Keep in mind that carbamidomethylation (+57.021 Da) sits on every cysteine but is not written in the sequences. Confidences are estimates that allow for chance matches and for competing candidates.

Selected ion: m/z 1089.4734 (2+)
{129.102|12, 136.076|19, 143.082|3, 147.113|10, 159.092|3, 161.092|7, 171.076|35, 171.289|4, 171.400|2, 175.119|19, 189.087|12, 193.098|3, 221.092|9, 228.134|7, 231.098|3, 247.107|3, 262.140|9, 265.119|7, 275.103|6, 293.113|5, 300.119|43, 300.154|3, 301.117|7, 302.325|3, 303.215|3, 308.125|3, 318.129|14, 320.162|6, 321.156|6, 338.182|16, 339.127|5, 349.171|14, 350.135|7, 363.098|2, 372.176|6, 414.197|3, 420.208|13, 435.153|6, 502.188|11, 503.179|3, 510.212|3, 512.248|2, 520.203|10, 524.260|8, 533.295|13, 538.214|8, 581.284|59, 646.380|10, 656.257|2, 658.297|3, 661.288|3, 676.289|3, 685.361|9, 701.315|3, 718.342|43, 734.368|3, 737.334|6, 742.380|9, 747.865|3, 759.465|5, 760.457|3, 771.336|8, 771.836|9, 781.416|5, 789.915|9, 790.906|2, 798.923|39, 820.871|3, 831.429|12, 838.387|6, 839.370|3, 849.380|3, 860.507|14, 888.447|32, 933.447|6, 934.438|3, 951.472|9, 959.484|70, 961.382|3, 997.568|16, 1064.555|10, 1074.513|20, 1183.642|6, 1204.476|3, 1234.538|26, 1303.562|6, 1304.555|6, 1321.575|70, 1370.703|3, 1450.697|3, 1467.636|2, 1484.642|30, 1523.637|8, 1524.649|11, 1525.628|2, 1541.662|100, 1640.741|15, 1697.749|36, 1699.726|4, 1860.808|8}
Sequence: STEYGVGYSCDAGLHGWYR
Reliability: 99%
Alternatives: none
Mods: only the fixed ones; Error: +2.3 ppm; Bonds covered: 17 of 18; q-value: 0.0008; Stretches of unproven order: S1-T2
Fragment assignments: y13 = 1541.66; y8 = 959.48; y11 = 1321.58; y4 = 581.28; b3-H2O = 300.12; y5 = 718.34; y15 = 1697.75; b2-H2O = 171.08; y7 = 888.45; y12 = 1484.64; y10 = 1234.54; y9 = 1074.51; imm. Y = 136.08; y1 = 175.12; y2 = 338.18; y14 = 1640.74; b3 = 318.13; b2 = 189.09; y6 = 831.43; y13-H2O 13C = 1524.65; b5-H2O = 520.20; int(YG) = 221.09; y13^2 13C = 771.84; y13^2 = 771.34; y3 = 524.26; b5 = 538.21; y13-H2O = 1523.64; y16 = 1860.81; a2 = 161.09; int(EYG) = 350.14; int(EY-CO) = 265.12; y2-NH3 = 321.16; y11-NH3 = 1304.56; int(EY-H2O) = 275.10; y11-H2O = 1303.56; int(YGV) = 320.16; int(EY) = 293.11; y15^2 = 849.38; int(YG-CO) = 193.10; y11^2 = 661.29; b7-H2O = 676.29; int(GYS) = 308.13; imm. W = 159.09; y14^2 = 820.87; int(TE) = 231.10; y5-NH3 = 701.32; int(SCD) = 363.10

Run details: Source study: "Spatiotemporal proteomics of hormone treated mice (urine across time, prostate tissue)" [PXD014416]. Sample organism: Mus musculus. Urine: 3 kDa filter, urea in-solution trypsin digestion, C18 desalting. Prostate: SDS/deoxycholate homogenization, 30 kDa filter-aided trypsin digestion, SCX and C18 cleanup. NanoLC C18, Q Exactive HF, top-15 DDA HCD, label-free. Proteins were cut into peptides with trypsin. Fragmentation = HCD.